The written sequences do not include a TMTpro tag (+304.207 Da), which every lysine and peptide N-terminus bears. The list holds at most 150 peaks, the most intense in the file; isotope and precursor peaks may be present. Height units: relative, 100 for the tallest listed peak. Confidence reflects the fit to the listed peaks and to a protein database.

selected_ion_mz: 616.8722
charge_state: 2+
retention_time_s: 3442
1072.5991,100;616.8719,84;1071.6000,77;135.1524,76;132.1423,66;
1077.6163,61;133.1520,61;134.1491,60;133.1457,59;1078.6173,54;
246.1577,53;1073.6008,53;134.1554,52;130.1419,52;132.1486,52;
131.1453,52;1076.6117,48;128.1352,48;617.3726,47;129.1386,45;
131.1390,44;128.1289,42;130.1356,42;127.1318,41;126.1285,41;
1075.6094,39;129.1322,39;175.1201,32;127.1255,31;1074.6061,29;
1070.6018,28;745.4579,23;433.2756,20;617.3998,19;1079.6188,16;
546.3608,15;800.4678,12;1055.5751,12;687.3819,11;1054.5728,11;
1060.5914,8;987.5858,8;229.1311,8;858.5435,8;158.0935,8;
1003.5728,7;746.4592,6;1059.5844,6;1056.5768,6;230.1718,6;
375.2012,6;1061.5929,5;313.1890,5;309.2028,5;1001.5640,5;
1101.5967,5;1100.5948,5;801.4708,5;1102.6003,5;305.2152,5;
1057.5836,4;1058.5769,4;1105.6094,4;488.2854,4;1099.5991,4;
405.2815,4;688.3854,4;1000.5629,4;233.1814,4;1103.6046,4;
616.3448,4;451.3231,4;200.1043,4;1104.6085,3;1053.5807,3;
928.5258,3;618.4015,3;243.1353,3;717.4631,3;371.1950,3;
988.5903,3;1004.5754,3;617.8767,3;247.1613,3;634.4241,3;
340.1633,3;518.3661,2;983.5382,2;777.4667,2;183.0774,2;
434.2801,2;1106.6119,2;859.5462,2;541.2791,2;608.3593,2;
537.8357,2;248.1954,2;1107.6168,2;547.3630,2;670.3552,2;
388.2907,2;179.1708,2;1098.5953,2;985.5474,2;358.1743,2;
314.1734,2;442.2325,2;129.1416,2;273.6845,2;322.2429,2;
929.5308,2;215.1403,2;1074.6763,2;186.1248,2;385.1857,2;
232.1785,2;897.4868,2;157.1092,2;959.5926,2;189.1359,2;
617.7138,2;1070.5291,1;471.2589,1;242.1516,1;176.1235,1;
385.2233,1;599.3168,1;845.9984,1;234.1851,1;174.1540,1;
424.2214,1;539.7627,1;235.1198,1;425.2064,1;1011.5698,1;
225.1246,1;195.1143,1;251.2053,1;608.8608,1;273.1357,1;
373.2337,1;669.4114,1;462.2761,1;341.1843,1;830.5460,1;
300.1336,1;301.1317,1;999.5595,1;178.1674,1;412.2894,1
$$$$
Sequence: QLAQLEAR - 0.99
Modified residues: only the fixed ones
Molecular formula: C47[13C]7H94N14[15N]2O16
Monoisotopic mass: 1231.7209 Da
Backbone bonds with an ion: 6 of 7
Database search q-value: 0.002
Protein: Rootletin (Crocc, Q8CJ40)
Residues: 920-927
Protein's organism: Mus musculus
Order taken from the database: A3-Q4
Fragment ions: 175.1201 = y1 +R; 246.1577 = y2 +A; 375.2012 = y3 +E; 488.2854 = y4 +L; 687.3819 = y6 +AQ; 800.4678 = y7 +L; 433.2756 = b1 +Q; 546.3608 = b2 +L; 745.4579 = b4 +AQ; 858.5435 = b5 +L; 987.5858 = b6 +E; 157.1092 = y1-H2O; 158.0935 = y1-NH3; 229.1311 = y2-NH3; 358.1743 = y3-NH3; 471.2589 = y4-NH3; 599.3168 = y5-NH3; 670.3552 = y6-NH3; 405.2815 = a1; 518.3661 = a2; 717.4631 = a4; 830.5460 = a5; 959.5926 = a6; 608.3593 = prec-NH3^2+; 616.8719 = prec^2+; 313.1890 = int. LAQ; 314.1734 = int. LEA; 371.1950 = int. QLE; 442.2325 = int. AQLE; 305.2152 = tag ion; 126.1285 = tag reporter; 127.1255 = tag reporter; 127.1318 = tag reporter; 128.1289 = tag reporter; 128.1352 = tag reporter; 129.1322 = tag reporter; 129.1386 = tag reporter; 129.1416 = tag reporter; 130.1356 = tag reporter; 130.1419 = tag reporter; 131.1390 = tag reporter; 131.1453 = tag reporter; 132.1423 = tag reporter; 132.1486 = tag reporter; 133.1457 = tag reporter; 133.1520 = tag reporter; 134.1491 = tag reporter; 134.1554 = tag reporter; 135.1524 = tag reporter; 176.1235 = y1 iso1; 247.1613 = y2 iso1; 434.2801 = b1 iso1; 547.3630 = b2 iso1; 608.8608 = prec-NH3^2+ iso1; 617.3726 = prec^2+ iso1; 617.8767 = prec^2+ iso2; 688.3854 = y6 iso1; 746.4592 = b4 iso1; 801.4708 = y7 iso1; 859.5462 = b5 iso1; 988.5903 = b6 iso1

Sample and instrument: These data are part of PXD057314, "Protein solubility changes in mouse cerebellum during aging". Taxon: Mus musculus. Sample details: run type: fraction series; material: cerebellum; fraction: 64. Proteins were cut into peptides with trypsin. The mass spectrometer used was Orbitrap Exploris 480, with HCD as the fragmentation method.